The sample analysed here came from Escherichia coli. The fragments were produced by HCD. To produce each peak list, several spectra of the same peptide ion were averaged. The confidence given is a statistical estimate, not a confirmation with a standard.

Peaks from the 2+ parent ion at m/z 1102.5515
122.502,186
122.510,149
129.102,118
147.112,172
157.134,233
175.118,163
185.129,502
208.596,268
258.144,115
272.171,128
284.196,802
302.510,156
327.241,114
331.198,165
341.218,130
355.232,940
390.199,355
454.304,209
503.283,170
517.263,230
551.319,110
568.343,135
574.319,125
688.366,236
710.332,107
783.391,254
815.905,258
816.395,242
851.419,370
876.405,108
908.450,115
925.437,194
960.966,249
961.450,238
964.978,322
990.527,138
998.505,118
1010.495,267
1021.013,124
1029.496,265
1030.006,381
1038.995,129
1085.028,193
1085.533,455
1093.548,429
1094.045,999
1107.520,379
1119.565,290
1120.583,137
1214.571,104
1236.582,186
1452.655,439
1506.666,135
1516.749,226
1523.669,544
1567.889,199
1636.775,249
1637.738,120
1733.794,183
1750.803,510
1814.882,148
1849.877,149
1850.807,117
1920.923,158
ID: ALVAVNLASEEPYHNALNEK, carrying a sodium ion in place of a proton (+21.982 Da) at an undetermined site
How sure: 99%
Other contenders: nothing close
Protein: Universal stress protein E (uspE, P0AAC0); Organism: Escherichia coli
Peak annotations:
ion	m/z
y1	147.112
y3	390.199
y4	503.283
y5	574.319
y6	688.366
y9	1085.533
y10	1214.571
y12	1452.655
y13	1523.669
y14	1636.775
y15	1750.803
y16	1849.877
y16++	925.437
y17	1920.923
y17++	960.966
y18++	1010.495
b2	185.129
b3	284.196
b4	355.232
b5	454.304
b6	568.343
b10	990.527
b11	1119.565
b14	1516.749
b15++	815.905
b16++	851.419
b17	1814.882
b18++	964.978
b19++	1029.496
y1-H2O	129.102
y2-H2O	258.144
y13-NH3	1506.666
y15-NH3	1733.794
b6-NH3	551.319
b19-NH3++	1021.013
a2	157.134
a4	327.241
parent-H2O++	1093.548
parent-NH3++	1094.045
b15++ M+1	816.395
b19++ M+1	1030.006
b11 M+1	1120.583